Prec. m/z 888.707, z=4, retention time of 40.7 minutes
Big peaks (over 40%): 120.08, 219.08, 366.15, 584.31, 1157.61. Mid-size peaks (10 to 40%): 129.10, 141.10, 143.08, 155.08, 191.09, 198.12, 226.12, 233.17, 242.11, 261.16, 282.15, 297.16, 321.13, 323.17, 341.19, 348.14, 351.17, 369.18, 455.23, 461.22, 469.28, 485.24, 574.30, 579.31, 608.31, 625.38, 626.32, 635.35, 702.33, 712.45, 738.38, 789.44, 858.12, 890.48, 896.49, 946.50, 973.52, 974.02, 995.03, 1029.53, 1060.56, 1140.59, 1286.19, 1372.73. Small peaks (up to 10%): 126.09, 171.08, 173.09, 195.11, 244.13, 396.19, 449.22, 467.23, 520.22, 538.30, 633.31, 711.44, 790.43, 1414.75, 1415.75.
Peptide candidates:
#1 SMFLSTAATAPPSSSK(ac)PGPPPQSKPNSSFRPPQK	90%
Monoisotopic mass: 3550.7879 Da; Explained intensity: 69%; Bond coverage: 10 of 33; Protein: Serine/threonine-protein kinase PAK 6 (PAK6, Q9NQU5); Position in protein: 263-296; Observed mass: 3550.799 Da; Order not shown by the fragments: S1-M2, L4-A10, P11-K16, P17-G18, P19-Q22, S23-K24, N26-F29, P31-K34
Assignments: y_10 at 1157.61, b_2 at 219.08, immonium F at 120.08, b_3 at 366.15, y_18^2 13C at 974.02, AA internal at 143.08, PQ internal at 226.12, y_1-H2O at 129.10, y_4 at 469.28, a_2 at 191.09, PG internal at 155.08, y_18^2 at 973.52, b_3-H2O at 348.14, b_4-H2O at 461.22, PPSSSK(ac) internal at 626.32, PPS internal at 282.15, PPPQSK internal at 635.35, FL-CO internal at 233.17, ATAP internal at 341.19, y_5 at 625.38, y_9 at 1060.56, FL internal at 261.16, PQ-CO internal at 198.12, y_24^2 at 1286.19, y_10^2 at 579.31, y_10-NH3 at 1140.59, PPSS internal at 369.18, PPQ internal at 323.17, PGPPPQ internal at 574.30, y_16^2 at 896.49, y_12 at 1372.73, PP internal at 195.11, immonium K(ac)-NH3 at 126.09, TA internal at 173.09, y_14-H2O^2 at 790.43, TAA internal at 244.13, PPQSK internal at 538.30

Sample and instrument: Organism: Homo sapiens. Proteins were digested with trypsin. Fragmented by HCD.